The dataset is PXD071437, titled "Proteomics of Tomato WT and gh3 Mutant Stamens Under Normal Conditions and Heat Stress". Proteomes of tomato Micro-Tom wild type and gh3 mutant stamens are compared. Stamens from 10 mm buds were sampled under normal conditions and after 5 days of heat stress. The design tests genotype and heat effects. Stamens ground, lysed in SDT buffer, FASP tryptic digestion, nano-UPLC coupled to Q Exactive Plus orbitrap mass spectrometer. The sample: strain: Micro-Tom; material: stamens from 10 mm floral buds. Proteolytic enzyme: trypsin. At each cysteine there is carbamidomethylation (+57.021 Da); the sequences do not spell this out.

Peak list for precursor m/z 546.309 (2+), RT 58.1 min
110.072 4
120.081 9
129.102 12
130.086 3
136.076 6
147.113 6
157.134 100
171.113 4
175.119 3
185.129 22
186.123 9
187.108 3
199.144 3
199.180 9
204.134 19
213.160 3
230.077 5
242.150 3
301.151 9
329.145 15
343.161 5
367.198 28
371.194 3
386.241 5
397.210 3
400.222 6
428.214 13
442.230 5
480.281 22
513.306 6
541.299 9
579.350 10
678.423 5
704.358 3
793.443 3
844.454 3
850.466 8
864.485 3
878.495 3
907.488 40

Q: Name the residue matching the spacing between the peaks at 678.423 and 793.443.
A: The spacing comes out at 115.020. That corresponds to aspartate (D), residue mass 115.027.

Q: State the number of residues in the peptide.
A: Number of residues: 11.

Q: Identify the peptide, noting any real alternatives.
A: ALGGDVVLYGK
Probability: 99%

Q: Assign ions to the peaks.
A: [(157.13, "a2"), (907.49, "y9"), (367.20, "y3"), (480.28, "y4"), (185.13, "b2"), (204.13, "y2"), (329.15, "internal GGDV"), (129.10, "y1-H2O"), (579.35, "y5"), (186.12, "y2-H2O"), (850.47, "y8"), (136.08, "imm Y"), (147.11, "y1"), (230.08, "internal GGD"), (343.16, "internal LGGD"), (678.42, "y6"), (171.11, "internal LG"), (371.19, "internal GDVV"), (187.11, "y2-NH3"), (242.15, "b3"), (793.44, "y7"), (199.14, "internal VV"), (213.16, "internal VL"), (130.09, "y1-NH3")]